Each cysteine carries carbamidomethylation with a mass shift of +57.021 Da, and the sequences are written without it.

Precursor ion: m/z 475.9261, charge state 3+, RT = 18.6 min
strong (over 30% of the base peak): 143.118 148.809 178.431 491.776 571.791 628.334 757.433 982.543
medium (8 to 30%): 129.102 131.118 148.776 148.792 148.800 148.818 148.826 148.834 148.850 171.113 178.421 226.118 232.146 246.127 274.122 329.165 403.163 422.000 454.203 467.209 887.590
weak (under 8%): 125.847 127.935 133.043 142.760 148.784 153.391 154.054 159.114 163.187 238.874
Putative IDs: {"AVLCPQPTRQQK": "90%"}
Mods: only the fixed ones
Formula: C60H104N20O18S
Theoretical neutral mass: 1424.7558 Da
Bond coverage: 4 of 11
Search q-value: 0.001
Source protein: Ras-related C3 botulinum toxin substrate 2 (RAC2, P15153)
Location: 175-186
Precursor neutral mass: 1424.756 Da
Stretches of unproven order: A1-V2, P5-Q6, P7-K12
Ions assigned: 491.776 y8++; 143.118 a2; 571.791 y9++; 628.334 y10++; 982.543 y8; 757.433 y6; 171.113 b2; 226.118 int(PQ); 274.122 int(LC); 246.127 int(LC-CO); 129.102 y1-H2O; 133.043 immonium C(cam)

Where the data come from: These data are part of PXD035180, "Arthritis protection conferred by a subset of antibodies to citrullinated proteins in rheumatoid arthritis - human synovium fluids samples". Biological source: Homo sapiens. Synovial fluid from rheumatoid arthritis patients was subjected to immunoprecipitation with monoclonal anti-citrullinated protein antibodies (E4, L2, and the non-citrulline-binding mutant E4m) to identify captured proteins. The sample: material: synovial fluid, immunoprecipitated; clinical group: rheumatoid arthritis. Peptides were produced with trypsin as the protease. Mass spectrometer Orbitrap Fusion Lumos, fragmentation HCD.